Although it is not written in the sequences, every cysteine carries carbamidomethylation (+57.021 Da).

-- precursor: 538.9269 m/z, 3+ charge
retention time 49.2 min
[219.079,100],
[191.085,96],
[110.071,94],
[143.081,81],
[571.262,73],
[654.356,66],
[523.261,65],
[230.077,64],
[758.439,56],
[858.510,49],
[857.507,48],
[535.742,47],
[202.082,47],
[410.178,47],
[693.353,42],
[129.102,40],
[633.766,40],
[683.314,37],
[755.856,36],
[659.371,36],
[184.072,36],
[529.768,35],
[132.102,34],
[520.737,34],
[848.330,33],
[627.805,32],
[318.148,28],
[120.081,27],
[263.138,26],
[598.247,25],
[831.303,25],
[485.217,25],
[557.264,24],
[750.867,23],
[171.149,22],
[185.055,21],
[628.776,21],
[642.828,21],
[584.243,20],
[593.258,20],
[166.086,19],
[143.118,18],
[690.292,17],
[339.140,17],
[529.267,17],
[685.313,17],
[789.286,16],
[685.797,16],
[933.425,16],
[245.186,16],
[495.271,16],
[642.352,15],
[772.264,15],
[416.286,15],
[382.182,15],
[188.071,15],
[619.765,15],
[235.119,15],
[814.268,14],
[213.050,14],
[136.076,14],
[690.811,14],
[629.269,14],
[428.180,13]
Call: NDTCRSGGLGGSHALL
Assignment confidence: high
Modifications: only the fixed ones
Molecular formula: C64H107N23O24S
Calculated monoisotopic mass: 1613.7580 Da
Matched intensity: 25%
Cleavages seen: 7 of 15
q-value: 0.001
Organism: Homo sapiens
Precursor neutral mass: 1613.759 Da
Fragment ions: imm(H) at 110.071, y1 at 132.102, a2 at 202.082, b2-NH3 at 213.050, b2 at 230.077, y2 at 245.186, internal-GGSH at 339.140, y13(2+) at 642.828, y7 at 654.356, b14(2+) at 685.797, y14(2+) at 693.353, y15(2+) at 750.867, b8-NH3 at 831.303, b8 at 848.330

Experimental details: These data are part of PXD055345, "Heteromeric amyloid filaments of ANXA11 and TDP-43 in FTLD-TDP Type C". In terms of species, the sample is from Homo sapiens. Recorded for this sample: material: prefrontal cortex, sarkosyl-insoluble filament extract; clinical group: FTLD-TDP type C; extract: sarkosyl-insoluble, chymotrypsin digest; fraction: 2. The protease used was chymotrypsin. MS2 spectra: HCD, acquired on Q Exactive Plus.